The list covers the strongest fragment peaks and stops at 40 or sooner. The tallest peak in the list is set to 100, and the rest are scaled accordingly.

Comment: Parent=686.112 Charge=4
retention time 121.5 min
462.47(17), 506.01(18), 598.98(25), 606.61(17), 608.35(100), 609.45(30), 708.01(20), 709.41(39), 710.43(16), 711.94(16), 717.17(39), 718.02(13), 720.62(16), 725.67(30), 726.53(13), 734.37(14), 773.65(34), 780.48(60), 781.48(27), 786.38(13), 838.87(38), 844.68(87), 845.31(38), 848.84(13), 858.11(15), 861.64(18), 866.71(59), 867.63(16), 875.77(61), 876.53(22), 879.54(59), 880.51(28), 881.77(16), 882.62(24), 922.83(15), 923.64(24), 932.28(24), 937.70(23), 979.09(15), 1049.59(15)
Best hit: PLDFDVVHSWLGTPQGIVATPHAQR
ID confidence: 99%
Mods: none
Formula: C125H189N35O35
Calculated monoisotopic mass: 2740.4085 Da
Bond coverage: 13 of 24
Protein: GTP cyclohydrolase FolE2 (folE2, Q6MKE9)
Location: 179-203
Protein's organism: Bdellovibrio bacteriovorus
Measured neutral mass: 2740.419 Da
Matched peaks: 462.47 b8++; 506.01 b9++; 598.98 b10++; 608.35 y5; 609.45 y5 M+1; 709.41 y6; 710.43 y6 M+1; 717.17 y14++; 734.37 b13++; 773.65 y15++; 780.48 y7; 781.48 y7 M+1; 786.38 b7; 844.68 y23+++; 866.71 y16++; 875.77 b16++; 879.54 y8; 880.51 y8 M+1; 932.28 b17++; 1049.59 y10

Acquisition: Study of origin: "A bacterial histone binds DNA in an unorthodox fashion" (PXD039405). Recorded for this sample: organism: Bdellovibrio bacteriovorus; material: cells; extract: sucrose gradient top fraction (soluble cytosolic proteins); method: LTQ Orbitrap Velos, CID, 120 min stepped gradient. Proteolysis: trypsin. Fragmentation method: CID. Fragment m/z values are accurate only to about 0.5.